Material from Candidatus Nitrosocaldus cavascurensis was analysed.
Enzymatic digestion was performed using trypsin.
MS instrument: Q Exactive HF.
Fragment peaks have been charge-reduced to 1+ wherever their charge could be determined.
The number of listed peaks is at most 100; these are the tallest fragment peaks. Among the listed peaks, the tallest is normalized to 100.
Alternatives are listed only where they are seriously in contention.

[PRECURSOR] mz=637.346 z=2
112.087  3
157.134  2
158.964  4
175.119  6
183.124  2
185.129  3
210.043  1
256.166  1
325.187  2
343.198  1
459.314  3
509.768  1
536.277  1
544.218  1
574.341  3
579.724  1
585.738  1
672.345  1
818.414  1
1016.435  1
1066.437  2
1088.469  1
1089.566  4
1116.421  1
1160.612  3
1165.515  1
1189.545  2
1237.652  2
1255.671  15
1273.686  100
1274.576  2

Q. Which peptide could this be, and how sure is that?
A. LAASIEDDKRR
How sure: 99%

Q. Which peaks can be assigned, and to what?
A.
112.087,R-NH3 immonium
157.134,a2
175.119,y1
185.129,b2
256.166,b3
325.187,b4-H2O
343.198,b4
459.314,y3
509.768,y8²⁺
536.277,y9-H2O²⁺
574.341,y4
672.345,y5-NH3
818.414,y6
1089.566,y9
1160.612,y10
1273.686,p

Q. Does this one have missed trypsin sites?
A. The chain stayed uncut after K9 and R10, which makes 2.

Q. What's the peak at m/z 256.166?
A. It is b3 at m/z 256.166: the first 3 residues (LAA), charge 1+.